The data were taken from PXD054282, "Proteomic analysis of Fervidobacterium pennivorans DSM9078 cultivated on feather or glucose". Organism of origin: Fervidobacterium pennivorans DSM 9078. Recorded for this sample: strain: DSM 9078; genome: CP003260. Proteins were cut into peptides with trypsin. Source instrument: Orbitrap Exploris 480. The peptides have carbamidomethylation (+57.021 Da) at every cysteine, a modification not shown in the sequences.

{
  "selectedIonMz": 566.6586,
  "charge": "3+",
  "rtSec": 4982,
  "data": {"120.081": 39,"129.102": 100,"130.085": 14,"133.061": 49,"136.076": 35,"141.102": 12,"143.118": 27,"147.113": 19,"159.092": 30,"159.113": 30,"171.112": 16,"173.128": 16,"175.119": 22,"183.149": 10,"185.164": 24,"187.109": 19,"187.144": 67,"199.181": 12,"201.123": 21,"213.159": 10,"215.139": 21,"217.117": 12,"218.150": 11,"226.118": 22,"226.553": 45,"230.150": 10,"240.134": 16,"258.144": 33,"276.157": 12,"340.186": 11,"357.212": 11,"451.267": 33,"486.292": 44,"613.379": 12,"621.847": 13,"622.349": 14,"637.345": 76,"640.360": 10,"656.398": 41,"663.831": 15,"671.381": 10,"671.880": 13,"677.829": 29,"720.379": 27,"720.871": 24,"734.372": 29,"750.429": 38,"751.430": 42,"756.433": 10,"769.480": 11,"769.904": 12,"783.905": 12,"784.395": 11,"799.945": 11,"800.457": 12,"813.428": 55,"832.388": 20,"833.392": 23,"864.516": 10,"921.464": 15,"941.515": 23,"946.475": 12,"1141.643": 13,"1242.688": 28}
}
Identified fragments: 147.113 [y1 +K]; 218.150 [y2 +A]; 813.428 [y7]; 941.515 [y8 +K]; 1141.643 [y10 +SI]; 1242.688 [y11 +T]; 621.847 [y11^2]; 671.381 [y12^2 +V]; 756.433 [y14^2 +GI]; 799.945 [y15^2 +S]; 187.109 [b2 +VS]; 357.212 [b4 +GI]; 129.102 [y1-H2O]; 130.085 [y1-NH3]; 201.123 [y2-NH3]; 226.118 [b3-H2O]; 159.113 [a2]; 240.134 [SGI-H2O internal]; 258.144 [SGI internal]; 120.081 [imm F]; 622.349 [y11^2 M+1]; 671.880 [y12^2 M+1]
Peptide: VSGIVTSIKPFGFFAK - 99%
Precursor error: -0.7 ppm | Share of listed intensity explained: 34% | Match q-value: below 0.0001 | From protein: (E)-4-hydroxy-3-methyl-but-2-enyl pyrophosphate reductase (Ferpe_1885, H9UEJ1) | Species: Fervidobacterium pennivorans | Termini: one end was not made by the enzyme | Order not shown by the fragments: G3-I4, S7-I8, P10-F14